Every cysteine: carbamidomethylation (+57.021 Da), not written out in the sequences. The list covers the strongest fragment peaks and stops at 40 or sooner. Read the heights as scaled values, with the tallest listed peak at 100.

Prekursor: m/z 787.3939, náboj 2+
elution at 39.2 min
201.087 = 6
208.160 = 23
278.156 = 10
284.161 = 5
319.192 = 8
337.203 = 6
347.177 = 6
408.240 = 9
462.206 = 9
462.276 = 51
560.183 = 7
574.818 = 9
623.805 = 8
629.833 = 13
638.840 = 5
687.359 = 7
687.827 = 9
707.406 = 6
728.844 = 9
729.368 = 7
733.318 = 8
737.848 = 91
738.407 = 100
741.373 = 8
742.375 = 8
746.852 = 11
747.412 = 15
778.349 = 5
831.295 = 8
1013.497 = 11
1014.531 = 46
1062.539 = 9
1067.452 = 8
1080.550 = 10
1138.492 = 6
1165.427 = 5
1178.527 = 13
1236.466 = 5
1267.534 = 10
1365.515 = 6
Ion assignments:
284.161 → int. VSP
462.276 → y4
574.818 → y11-H3PO4(2+)
623.805 → y11(2+)
738.407 → precursor-H3PO4(2+)
1014.531 → b10-H3PO4
Match: LVDVSPDR[+6.0201]GS[+79.9663]PPSR[+6.0201] (60%)

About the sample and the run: Derived from Homo sapiens. Experimental condition: strain: Jurkat (CD22BBz CAR clone) co-incubated with NALM6; material: cells; time: 15 min co-incubation; extract: phosphopeptides (TiO2 and Fe-NTA enrichment); fraction: high pH fraction 6. Proteins were proteolysed with trypsin. Spectra were acquired by HCD fragmentation; the instrument was Q Exactive HF-X.